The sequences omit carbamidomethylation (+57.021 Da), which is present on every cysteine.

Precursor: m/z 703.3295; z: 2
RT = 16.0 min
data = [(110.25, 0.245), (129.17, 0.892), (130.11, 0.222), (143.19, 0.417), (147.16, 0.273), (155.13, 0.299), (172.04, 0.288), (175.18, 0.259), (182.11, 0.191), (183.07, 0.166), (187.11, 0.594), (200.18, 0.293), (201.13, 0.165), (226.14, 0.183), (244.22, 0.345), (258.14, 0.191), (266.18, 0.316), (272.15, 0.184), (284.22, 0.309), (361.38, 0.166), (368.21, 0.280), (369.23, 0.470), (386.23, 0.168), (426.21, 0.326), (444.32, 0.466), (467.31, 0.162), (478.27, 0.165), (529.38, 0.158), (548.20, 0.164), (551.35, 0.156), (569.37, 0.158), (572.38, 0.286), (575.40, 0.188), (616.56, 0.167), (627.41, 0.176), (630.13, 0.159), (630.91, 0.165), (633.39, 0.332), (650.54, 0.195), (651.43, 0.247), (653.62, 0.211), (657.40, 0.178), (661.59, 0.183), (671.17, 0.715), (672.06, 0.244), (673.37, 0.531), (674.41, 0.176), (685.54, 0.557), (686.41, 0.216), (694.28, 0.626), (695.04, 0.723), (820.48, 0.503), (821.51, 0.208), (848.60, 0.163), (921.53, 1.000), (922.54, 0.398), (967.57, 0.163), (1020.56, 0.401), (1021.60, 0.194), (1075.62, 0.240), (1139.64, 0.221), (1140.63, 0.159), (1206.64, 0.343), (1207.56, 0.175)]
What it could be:
1. QAGEVTFTQCHK	0.99
Modifications: only the fixed ones
Error: -0.8 ppm
Matched intensity: 50%
Bonds covered: 10 of 11
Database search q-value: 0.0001
Neutral mass: 1404.644 Da
Stretches of unproven order: Q1-A2
Fragment ions: immonium H (110.25) | y1-H2O (129.17) | y1 (147.16) | b2-H2O (182.11) | b2 (200.18) | y2-H2O (266.18) | y2 (284.22) | b4-H2O (368.21) | b4-NH3 (369.23) | b4 (386.23) | y3-H2O (426.21) | y3 (444.32) | b5-H2O (467.31) | b6-NH3 (569.37) | y4 (572.38) | y9++ (575.40) | y5 (673.37) | y5 iso1 (674.41) | parent-H2O++ (694.28) | y6 (820.48) | y6 iso1 (821.51) | y7 (921.53) | y7 iso1 (922.54) | y8 (1020.56) | y8 iso1 (1021.60) | y10 (1206.64) | y10 iso1 (1207.56)

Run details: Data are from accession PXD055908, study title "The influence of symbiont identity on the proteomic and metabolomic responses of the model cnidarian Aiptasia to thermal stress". The sample was prepared from Exaiptasia diaphana. Conditions of this sample: material: host tissue fraction (symbionts removed). For digestion, trypsin was used. Note that the data were acquired on Orbitrap Fusion Lumos with HCD fragmentation. MS2 resolution: low (0.5 m/z tolerance).